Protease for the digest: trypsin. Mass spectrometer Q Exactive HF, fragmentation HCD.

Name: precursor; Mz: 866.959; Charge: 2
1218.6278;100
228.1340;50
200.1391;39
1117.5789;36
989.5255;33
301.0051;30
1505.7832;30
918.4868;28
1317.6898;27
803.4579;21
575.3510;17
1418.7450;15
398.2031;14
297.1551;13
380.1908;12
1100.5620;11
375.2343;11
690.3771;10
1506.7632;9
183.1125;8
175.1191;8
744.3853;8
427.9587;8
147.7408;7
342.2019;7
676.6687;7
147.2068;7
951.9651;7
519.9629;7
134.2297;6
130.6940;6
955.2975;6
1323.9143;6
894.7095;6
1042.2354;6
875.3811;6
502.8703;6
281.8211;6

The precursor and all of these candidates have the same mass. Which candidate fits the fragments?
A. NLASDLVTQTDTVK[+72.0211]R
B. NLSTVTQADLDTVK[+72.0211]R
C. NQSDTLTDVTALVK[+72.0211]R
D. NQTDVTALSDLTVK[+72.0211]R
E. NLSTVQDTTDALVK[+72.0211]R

Answer: B (NLSTVTQADLDTVK[+72.0211]R).

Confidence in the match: 90%
Peak assignments:
ion	m/z
y10+	1218.6278
b2+	228.1340
a2+	200.1391
y9+	1117.5789
y8+	989.5255
y13+	1505.7832
y7+	918.4868
y11+	1317.6898
y6+	803.4579
y4+	575.3510
y12+	1418.7450
b4-H2O+	398.2031
b3-H2O+	297.1551
y9-NH3+	1100.5620
y2+	375.2343
y5+	690.3771
y1+	175.1191
b7+	744.3853